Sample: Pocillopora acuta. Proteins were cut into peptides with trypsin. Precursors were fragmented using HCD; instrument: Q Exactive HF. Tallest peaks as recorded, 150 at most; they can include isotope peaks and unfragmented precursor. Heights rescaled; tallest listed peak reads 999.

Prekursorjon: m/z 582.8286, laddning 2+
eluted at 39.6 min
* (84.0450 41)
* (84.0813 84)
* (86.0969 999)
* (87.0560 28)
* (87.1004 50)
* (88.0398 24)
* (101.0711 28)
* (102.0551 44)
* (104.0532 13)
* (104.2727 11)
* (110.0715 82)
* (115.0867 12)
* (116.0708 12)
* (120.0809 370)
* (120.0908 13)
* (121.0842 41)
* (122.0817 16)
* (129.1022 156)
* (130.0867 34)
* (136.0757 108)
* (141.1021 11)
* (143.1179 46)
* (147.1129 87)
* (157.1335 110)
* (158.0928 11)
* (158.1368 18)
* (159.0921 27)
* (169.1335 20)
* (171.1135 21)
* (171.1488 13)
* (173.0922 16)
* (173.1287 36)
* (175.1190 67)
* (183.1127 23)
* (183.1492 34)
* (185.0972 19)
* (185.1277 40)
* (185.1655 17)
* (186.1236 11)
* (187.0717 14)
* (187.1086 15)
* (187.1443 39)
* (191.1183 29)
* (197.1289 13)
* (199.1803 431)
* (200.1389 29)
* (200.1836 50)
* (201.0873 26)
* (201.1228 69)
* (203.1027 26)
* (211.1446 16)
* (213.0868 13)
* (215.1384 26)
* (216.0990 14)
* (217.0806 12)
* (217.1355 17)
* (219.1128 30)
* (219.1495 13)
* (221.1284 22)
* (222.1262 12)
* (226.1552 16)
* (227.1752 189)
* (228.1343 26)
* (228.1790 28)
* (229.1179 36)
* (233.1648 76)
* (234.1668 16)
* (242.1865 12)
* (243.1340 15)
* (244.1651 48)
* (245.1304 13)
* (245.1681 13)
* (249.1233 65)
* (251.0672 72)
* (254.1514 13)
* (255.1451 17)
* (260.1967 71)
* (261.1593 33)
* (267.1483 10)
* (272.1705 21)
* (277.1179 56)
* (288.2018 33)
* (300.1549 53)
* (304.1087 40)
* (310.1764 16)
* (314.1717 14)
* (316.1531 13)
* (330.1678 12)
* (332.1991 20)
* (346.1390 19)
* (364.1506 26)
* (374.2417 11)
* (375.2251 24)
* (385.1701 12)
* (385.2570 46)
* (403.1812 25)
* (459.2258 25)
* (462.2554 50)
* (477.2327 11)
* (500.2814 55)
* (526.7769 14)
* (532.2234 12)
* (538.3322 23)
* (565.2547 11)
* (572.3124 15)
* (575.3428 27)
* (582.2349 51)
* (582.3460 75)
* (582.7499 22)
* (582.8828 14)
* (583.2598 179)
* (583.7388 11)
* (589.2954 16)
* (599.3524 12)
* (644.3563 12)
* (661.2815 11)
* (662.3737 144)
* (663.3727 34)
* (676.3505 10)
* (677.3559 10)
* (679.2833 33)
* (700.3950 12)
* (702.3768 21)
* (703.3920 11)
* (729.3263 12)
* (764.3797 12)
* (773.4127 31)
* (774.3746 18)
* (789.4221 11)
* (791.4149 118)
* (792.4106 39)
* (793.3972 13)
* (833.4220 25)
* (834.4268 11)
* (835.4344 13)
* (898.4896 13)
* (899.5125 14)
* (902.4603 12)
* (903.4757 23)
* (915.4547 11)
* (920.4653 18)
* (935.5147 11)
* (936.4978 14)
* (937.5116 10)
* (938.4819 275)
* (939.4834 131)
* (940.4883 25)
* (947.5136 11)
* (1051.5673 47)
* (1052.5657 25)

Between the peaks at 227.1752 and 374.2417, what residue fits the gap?
A gap of 147.0665 fits phenylalanine (F), residue mass 147.0684.

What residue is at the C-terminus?
Lysine, written K.

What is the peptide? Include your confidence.
LLFESLSDIK
Reliability: 99%

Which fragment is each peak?
y1 = 147.1129, y2 = 260.1967, y3 = 375.2251, y4 = 462.2554, y5 = 575.3428, y6 = 662.3737, y7 = 791.4149, y8 = 938.4819, y9 = 1051.5673, b2 = 227.1752, b3 = 374.2417, y1-H2O = 129.1022, y1-NH3 = 130.0867, y2-H2O = 242.1865, y6-H2O = 644.3563, y8-H2O = 920.4653, b5-H2O = 572.3124, a2 = 199.1803, internal-SL-CO = 173.1287, internal-SL-H2O = 183.1127, internal-SL = 201.1228, internal-ES = 217.0806, internal-DI = 229.1179, internal-LF-CO = 233.1648, internal-FE-CO = 249.1233, internal-LF = 261.1593, internal-FE = 277.1179, internal-LSD = 316.1531, internal-ESL = 330.1678, internal-FES-H2O = 346.1390, internal-FES = 364.1506, internal-SLSD = 403.1812, internal-LFES = 477.2327, Imm-E-H2O = 84.0450, Imm-K-NH3 = 84.0813, Imm-L/I = 86.0969, Imm-D = 88.0398, Imm-E = 102.0551, Imm-F = 120.0809, Imm-L/I M+1 = 87.1004, Imm-F M+1 = 121.0842, a2 M+1 = 200.1836, b2 M+1 = 228.1790, internal-LF-CO M+1 = 234.1668, y6 M+1 = 663.3727, y8 M+1 = 939.4834, y8 M+2 = 940.4883, y9 M+1 = 1052.5657

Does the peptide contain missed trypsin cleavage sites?
None present.